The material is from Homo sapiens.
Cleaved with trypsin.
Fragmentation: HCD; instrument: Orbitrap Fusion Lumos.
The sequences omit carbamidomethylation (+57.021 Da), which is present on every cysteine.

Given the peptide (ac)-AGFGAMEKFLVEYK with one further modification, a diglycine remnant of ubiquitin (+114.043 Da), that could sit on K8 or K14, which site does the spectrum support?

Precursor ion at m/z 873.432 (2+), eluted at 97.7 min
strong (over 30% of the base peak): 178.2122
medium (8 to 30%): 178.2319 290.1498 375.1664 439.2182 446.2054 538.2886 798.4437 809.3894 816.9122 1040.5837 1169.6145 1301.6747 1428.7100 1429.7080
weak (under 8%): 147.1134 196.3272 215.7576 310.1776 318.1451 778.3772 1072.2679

The answer is K8, corresponding to (ac)-AGFGAMEK(gg)FLVEYK. The site that agrees with y3 at 439.2182, y4 at 538.2886 and y6 at 798.4437 is K8 and not K14.

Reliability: very high, 99%
Assignments: 147.1134 = y1; 290.1498 = a3; 310.1776 = y2; 318.1451 = b3; 375.1664 = b4; 439.2182 = y3; 446.2054 = b5; 538.2886 = y4; 798.4437 = y6; 816.9122 = y13^2+; 1040.5837 = y7; 1169.6145 = y8; 1428.7100 = y11; 1429.7080 = y11 M+1